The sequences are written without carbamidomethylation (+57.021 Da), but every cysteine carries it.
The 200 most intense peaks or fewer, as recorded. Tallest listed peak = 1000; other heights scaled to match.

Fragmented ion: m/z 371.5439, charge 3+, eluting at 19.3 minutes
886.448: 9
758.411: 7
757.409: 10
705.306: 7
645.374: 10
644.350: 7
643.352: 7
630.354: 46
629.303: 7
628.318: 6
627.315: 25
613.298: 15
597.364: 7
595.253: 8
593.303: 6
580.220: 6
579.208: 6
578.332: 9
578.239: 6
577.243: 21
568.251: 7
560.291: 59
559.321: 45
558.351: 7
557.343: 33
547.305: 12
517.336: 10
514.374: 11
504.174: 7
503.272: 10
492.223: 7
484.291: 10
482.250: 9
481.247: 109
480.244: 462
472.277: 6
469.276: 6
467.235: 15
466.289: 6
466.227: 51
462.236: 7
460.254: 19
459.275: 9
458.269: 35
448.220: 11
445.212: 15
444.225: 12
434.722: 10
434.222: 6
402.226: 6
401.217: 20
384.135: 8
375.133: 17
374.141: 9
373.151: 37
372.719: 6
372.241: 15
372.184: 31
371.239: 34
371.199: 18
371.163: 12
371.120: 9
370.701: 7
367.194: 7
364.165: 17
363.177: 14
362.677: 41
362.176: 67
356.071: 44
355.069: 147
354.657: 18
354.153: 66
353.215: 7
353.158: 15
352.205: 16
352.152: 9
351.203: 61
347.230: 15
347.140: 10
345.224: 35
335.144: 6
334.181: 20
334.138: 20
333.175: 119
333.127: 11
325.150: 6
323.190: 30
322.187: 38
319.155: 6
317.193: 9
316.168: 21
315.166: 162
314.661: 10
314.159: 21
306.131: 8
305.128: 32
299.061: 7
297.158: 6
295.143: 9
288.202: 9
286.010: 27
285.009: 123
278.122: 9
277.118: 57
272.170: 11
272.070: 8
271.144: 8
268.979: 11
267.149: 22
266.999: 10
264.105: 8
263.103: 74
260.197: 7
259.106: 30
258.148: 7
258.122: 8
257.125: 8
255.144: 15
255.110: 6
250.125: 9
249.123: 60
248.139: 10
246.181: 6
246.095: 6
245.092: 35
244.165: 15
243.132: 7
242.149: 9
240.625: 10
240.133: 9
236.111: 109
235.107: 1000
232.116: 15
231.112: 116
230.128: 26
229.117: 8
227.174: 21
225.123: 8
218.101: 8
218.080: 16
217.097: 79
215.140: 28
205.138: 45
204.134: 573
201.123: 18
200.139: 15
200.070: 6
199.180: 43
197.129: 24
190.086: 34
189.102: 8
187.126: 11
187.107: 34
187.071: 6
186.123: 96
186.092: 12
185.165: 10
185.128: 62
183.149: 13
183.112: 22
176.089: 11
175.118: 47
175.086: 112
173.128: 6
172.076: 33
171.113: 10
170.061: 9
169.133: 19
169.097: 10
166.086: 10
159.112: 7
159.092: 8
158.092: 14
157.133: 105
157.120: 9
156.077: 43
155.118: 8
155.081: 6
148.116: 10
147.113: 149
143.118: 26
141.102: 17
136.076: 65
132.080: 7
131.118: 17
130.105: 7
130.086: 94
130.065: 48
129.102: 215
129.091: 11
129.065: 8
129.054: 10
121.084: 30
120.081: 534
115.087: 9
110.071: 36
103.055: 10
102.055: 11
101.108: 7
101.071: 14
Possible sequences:
- LLECIHTVK [0.90]
Mods: only the fixed ones; Monoisotopic mass: 1111.6060 Da; Precursor mass error: +3.5 ppm; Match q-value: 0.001; Precursor neutral mass: 1111.610 Da
Assigned peaks:
Imm-K	101.108
Imm-E	102.055
Imm-H	110.071
y1-H2O	129.102
y1-NH3	130.086
y1-H2O isotope	130.105
y1	147.113
y1 isotope	148.116
a2	199.180
b2	227.174
y2	246.181
y3	347.230
b7++	434.222
y7-H2O++	434.722
y4	484.291
y5	597.364
y6	757.409
y6 isotope	758.411
y7	886.448

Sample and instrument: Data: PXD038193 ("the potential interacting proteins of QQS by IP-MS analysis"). Sample from Arabidopsis thaliana. Sample details: material: anthers; time: flower stage 12-15; genotype: QQS overexpression (35S:QQS-GFP); extract: anti-GFP immunoprecipitation. The digesting enzyme was trypsin. MS2 spectra: HCD, acquired on LTQ.